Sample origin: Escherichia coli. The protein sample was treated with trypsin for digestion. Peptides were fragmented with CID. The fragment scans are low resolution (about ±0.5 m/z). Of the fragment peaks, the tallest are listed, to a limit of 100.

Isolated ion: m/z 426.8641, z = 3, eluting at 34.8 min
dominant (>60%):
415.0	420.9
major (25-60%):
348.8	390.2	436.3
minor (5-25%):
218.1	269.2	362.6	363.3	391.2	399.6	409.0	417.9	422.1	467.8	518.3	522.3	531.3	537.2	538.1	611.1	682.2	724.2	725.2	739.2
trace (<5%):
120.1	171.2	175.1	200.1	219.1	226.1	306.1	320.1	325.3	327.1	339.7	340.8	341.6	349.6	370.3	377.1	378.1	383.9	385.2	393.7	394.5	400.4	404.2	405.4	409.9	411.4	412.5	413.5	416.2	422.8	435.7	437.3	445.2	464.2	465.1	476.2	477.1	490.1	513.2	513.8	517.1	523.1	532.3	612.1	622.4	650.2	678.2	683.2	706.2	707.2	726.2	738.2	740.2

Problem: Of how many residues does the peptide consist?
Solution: The peptide has 11 residues.

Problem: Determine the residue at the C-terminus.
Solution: K = lysine.

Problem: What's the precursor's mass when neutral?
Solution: First m/z − 1.00728, then × 3: 1277.570 Da.

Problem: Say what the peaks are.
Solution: [(420.9, "precursor-18^3+"), (390.2, "y(4)"), (436.3, "b(7)-18^2+"), (537.2, "y(5)"), (724.2, "b(6)-18"), (399.6, "y(7)^2+"), (531.3, "b(9)^2+"), (362.6, "b(6)-18^2+"), (522.3, "b(9)-18^2+"), (218.1, "y(2)"), (391.2, "y(4) M+1"), (725.2, "b(6)-18 M+1"), (467.8, "y(8)^2+"), (518.3, "y(9)^2+"), (538.1, "y(5) M+1"), (269.2, "y(5)^2+")]

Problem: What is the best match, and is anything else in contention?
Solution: ENTHM[+15.9949]LFGDAK
Estimated probability: 0.99
Alternative assignments: none found

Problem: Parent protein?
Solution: NAD(P) transhydrogenase subunit beta (pntB, P0AB69), residues 442 to 452.

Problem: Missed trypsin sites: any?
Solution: No site was missed.